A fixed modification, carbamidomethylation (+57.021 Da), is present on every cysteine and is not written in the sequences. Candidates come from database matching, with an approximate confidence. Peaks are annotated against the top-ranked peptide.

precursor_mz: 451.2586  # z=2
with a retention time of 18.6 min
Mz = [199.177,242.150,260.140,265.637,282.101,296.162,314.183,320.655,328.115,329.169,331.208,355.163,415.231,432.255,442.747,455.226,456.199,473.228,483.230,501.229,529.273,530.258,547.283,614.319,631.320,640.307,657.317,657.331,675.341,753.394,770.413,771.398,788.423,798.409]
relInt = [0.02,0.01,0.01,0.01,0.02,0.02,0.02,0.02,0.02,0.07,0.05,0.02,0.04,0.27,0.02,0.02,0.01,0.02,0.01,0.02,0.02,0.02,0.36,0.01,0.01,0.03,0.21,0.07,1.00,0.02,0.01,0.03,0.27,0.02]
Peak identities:
  242.150 int. LQ
  314.183 y3-NH3
  329.169 y6-H2O++
  331.208 y3
  415.231 y4-NH3
  432.255 y4
  442.747 prec-NH3++
  529.273 y5-H2O
  530.258 y5-NH3
  547.283 y5
  657.331 y6-H2O
  675.341 y6
  770.413 y7-H2O
  771.398 y7-NH3
  788.423 y7
First choice: LLQDTGVR
ID confidence: confident
PTMs: none
Theoretical neutral mass: 900.5029 Da
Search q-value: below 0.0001
Protein match: TonB-dependent receptor (CCNA_03444, A0A0H3CDA5)
Protein's organism: Caulobacter vibrioides
Measured neutral mass: 900.503 Da
Residues whose order the peaks leave open: G6-R8

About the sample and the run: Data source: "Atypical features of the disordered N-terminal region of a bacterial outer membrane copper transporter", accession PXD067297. The sample comes from Caulobacter vibrioides NA1000. Conditions of this sample: strain: NA1000; medium: PYE. Enzymatic digestion was performed using trypsin. Measured on timsTOF Pro.